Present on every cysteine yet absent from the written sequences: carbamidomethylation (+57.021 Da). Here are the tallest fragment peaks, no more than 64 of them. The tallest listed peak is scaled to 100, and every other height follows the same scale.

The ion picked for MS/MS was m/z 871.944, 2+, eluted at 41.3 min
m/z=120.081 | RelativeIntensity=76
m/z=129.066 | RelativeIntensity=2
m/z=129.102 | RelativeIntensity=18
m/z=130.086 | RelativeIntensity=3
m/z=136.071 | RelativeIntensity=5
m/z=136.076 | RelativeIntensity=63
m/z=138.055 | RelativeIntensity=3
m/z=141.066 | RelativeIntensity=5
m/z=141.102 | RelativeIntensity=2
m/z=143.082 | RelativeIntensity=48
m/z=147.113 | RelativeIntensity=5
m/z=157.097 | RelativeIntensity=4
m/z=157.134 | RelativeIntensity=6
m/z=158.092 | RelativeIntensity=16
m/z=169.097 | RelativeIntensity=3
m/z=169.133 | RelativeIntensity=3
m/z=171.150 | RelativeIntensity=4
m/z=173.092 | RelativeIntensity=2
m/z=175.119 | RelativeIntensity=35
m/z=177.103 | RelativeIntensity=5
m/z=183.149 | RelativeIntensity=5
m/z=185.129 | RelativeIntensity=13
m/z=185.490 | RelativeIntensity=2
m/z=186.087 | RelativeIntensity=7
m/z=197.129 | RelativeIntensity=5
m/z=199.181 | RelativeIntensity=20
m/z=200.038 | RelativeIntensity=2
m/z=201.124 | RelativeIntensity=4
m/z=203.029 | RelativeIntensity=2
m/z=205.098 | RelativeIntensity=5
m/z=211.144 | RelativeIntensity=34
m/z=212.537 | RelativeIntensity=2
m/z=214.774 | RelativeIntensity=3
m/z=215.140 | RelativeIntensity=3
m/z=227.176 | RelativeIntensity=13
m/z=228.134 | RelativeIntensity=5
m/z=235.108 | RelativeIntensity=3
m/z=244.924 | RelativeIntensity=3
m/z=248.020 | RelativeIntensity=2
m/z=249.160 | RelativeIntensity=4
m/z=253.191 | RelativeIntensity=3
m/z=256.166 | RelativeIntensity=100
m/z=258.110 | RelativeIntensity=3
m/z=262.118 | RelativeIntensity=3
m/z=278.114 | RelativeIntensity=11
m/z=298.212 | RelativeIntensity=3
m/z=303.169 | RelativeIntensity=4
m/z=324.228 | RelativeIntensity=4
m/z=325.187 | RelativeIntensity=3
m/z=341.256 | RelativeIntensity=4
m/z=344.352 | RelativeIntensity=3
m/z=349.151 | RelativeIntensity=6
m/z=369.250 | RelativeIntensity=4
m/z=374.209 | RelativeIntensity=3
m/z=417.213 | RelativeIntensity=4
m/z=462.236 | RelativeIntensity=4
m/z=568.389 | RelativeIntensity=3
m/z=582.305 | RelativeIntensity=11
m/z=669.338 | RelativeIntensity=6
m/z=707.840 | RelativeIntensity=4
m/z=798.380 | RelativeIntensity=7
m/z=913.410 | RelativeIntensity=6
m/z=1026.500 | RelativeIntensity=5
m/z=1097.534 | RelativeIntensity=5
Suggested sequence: AALLYNAIDESPFYR
How sure: 0.99
Formula: C81H119N19O24
Theoretical neutral mass: 1741.8675 Da
Matched intensity: 71%
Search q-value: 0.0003
Fragment matches: 120.081 immonium F, 136.076 immonium Y, 143.082 b2, 157.134 internal-AL-CO, 158.092 y1-NH3, 175.119 y1, 185.129 internal-AL, 186.087 internal-NA, 199.181 internal-LL-CO, 227.176 internal-LL, 256.166 b3, 278.114 internal-YN, 298.212 internal-ALL, 341.256 a4, 349.151 internal-YNA, 369.250 b4, 462.236 internal-LYNA, 582.305 y4, 669.338 y5, 798.380 y6, 913.410 y7, 1026.500 y8, 1097.534 y9

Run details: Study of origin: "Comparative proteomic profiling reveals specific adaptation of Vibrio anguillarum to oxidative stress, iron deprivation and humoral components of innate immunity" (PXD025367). This one is from Vibrio anguillarum. Protease used: trypsin. Spectra were recorded on Q Exactive using HCD fragmentation.